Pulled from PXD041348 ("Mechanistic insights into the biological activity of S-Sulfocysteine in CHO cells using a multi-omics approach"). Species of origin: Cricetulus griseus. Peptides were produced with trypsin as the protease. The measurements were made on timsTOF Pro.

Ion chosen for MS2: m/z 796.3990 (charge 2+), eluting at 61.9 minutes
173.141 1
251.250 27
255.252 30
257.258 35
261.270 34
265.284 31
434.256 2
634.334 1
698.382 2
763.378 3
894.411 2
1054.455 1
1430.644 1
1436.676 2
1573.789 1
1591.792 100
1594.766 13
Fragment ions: y3 +C(+57.02)SK(+304.21) at 698.382; b1 +(+304.21)-E at 434.256; b3 +AE at 634.334; b4 +E at 763.378; b5 +M at 894.411; b6 +C(+57.02) at 1054.455; p at 1591.792
Plausible peptides:
- (+304.21)-EAEEMC(+57.02)SK(+304.21) (confidence 90%)
Mods: a TMTpro tag on the N-terminus, carbamidomethylation on C6 and a TMTpro tag on K8
Molecular formula: C53[13C]14H112N12[15N]4O23S2
Calculated mass: 1590.7879 Da
Intensity explained: 39%
Bond coverage: 5 of 7